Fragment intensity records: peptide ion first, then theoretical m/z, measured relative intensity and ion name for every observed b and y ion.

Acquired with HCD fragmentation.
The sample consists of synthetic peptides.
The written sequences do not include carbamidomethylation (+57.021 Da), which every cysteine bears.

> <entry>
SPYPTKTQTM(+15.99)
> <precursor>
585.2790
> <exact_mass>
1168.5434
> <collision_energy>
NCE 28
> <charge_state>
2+
166.053 <14%> y1
185.092 <32%> b2
267.101 <11%> y2
348.155 <31%> b3
411.705 <30%> y7(2+)
445.208 <1%> b4
452.232 <1%> b8(2+)
493.237 <35%> y8(2+)
496.207 <2%> y4
541.763 <7%> y9(2+)
624.302 <4%> y5
725.350 <11%> y6
822.403 <100%> y7
903.457 <5%> b8
985.466 <16%> y8
1004.505 <5%> b9
//

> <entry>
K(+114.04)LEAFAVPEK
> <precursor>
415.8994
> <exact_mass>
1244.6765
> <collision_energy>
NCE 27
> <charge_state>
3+
147.113 <7%> y1
187.108 <5%> y3(2+)
236.642 <2%> y4(2+)
243.140 <2%> b3(2+)
276.155 <6%> y2
345.695 <4%> y6(2+)
356.229 <8%> b2
373.208 <100%> y3
472.277 <22%> y4
485.272 <15%> b3
543.314 <27%> y5
556.309 <27%> b4
690.382 <9%> y6
703.377 <15%> b5
761.419 <7%> y7
774.414 <23%> b6
890.462 <1%> y8
//

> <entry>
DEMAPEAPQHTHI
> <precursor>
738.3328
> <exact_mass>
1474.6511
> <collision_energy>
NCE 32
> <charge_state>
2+
245.077 <100%> b2
269.161 <7%> y2
366.693 <1%> y6(2+)
370.208 <4%> y3
376.117 <52%> b3
402.212 <5%> y7(2+)
447.154 <11%> b4
507.267 <9%> y4
515.259 <45%> y9(2+)
550.778 <9%> y10(2+)
616.298 <1%> y11(2+)
635.326 <2%> y5
732.379 <33%> y6
803.416 <16%> y7
932.458 <5%> y8
1029.511 <50%> y9
1100.548 <7%> y10
1231.589 <1%> y11
//

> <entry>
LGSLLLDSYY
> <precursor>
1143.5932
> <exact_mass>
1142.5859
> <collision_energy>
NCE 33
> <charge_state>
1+
171.113 <5%> b2
182.081 <2%> y1
258.145 <53%> b3
345.145 <12%> y2
371.229 <100%> b4
432.177 <3%> y3
484.313 <74%> b5
597.397 <13%> b6
712.424 <13%> b7
773.372 <2%> y6
799.456 <7%> b8
//

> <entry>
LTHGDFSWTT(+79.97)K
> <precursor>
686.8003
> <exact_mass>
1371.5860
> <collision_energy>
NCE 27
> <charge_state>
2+
147.113 <12%> y1
215.139 <7%> b2
352.198 <21%> b3
409.219 <3%> b4
524.246 <8%> b5
579.734 <100%> y9(2+)
630.258 <25%> y10(2+)
702.286 <5%> y5
758.347 <4%> b7
849.354 <4%> y6
944.426 <8%> b8
1021.403 <34%> y8
1045.474 <11%> b9
1158.462 <8%> y9
//

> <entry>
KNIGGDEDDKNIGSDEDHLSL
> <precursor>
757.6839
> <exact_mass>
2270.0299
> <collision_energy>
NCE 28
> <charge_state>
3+
110.071 <71%> immonium H
132.102 <8%> y1
219.134 <27%> y2
356.229 <31%> b3
357.177 <20%> y6(2+)
469.277 <14%> y4
536.749 <22%> b10(2+)
584.304 <10%> y5
593.770 <67%> b11(2+)
650.312 <63%> b12(2+)
664.328 <14%> y12(2+)
678.823 <16%> b13(2+)
713.346 <22%> y6
721.842 <22%> y13(2+)
722.339 <16%> b14(2+)
779.853 <18%> b15(2+)
829.369 <31%> b8
844.374 <14%> b16(2+)
901.887 <73%> b17(2+)
915.405 <16%> y8
944.396 <47%> b9
958.411 <33%> y18(2+)
970.417 <51%> b18(2+)
972.427 <100%> y9
1014.953 <31%> y19(2+)
1071.975 <35%> y20(2+)
1072.491 <63%> b10
1085.511 <24%> y10
1199.554 <29%> y11
//

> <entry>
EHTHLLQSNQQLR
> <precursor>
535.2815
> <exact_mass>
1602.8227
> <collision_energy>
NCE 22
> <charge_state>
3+
175.119 <14%> y1
267.109 <14%> b2
272.664 <5%> y4(2+)
288.203 <14%> y2
309.653 <14%> b5(2+)
329.685 <10%> y5(2+)
366.195 <43%> b6(2+)
373.201 <19%> y6(2+)
416.262 <24%> y3
430.225 <71%> b7(2+)
437.230 <43%> y7(2+)
473.741 <19%> b8(2+)
493.773 <24%> y8(2+)
505.215 <14%> b4
530.762 <14%> b9(2+)
544.320 <43%> y4
550.315 <10%> y9(2+)
594.791 <14%> b10(2+)
618.299 <24%> b5
658.363 <33%> y5
658.821 <10%> b11(2+)
669.368 <33%> y11(2+)
715.363 <10%> b12(2+)
731.383 <24%> b6
745.395 <100%> y6
859.442 <14%> b7
873.454 <48%> y7
//

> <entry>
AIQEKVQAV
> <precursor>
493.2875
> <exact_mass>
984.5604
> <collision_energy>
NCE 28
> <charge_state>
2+
118.086 <40%> y1
185.128 <82%> b2
189.123 <52%> y2
313.187 <23%> b3
317.182 <10%> y3
399.229 <10%> b7(2+)
401.227 <42%> y7(2+)
416.250 <5%> y4
434.748 <6%> b8(2+)
442.230 <11%> b4
457.769 <12%> y8(2+)
544.345 <25%> y5
570.325 <4%> b5
669.393 <15%> b6
673.388 <60%> y6
797.452 <24%> b7
801.446 <100%> y7
868.489 <15%> b8
//

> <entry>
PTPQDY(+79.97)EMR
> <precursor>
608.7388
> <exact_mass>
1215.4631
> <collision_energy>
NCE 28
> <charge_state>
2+
175.119 <5%> y1
199.108 <8%> b2
306.159 <4%> y2
509.689 <100%> y7(2+)
560.212 <12%> y8(2+)
678.232 <5%> y4
793.259 <9%> y5
921.317 <2%> y6
1018.370 <35%> y7
1119.418 <4%> y8
//

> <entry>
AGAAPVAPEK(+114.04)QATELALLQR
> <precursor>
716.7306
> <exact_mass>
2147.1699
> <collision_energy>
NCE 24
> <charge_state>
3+
129.066 <2%> b2
175.119 <2%> y1
200.103 <30%> b3
271.140 <27%> b4
303.178 <4%> y2
368.193 <2%> b5
416.262 <7%> y3
467.261 <8%> b6
472.282 <1%> y8(2+)
529.346 <8%> y4
538.298 <13%> b7
567.799 <1%> b11(2+)
600.383 <12%> y5
603.317 <1%> b12(2+)
692.899 <2%> y11(2+)
713.467 <8%> y6
718.362 <1%> b14(2+)
774.904 <1%> b15(2+)
805.947 <39%> y13(2+)
841.465 <19%> y14(2+)
842.509 <7%> y7
890.999 <4%> y15(2+)
939.526 <100%> y16(2+)
943.557 <9%> y8
975.044 <3%> y17(2+)
1014.594 <5%> y9
1142.653 <2%> y10
//

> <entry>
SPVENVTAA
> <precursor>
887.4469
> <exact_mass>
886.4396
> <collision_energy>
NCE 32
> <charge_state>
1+
185.092 <19%> b2
284.160 <68%> b3
413.203 <49%> b4
527.246 <100%> b5
626.314 <74%> b6
727.362 <18%> b7
//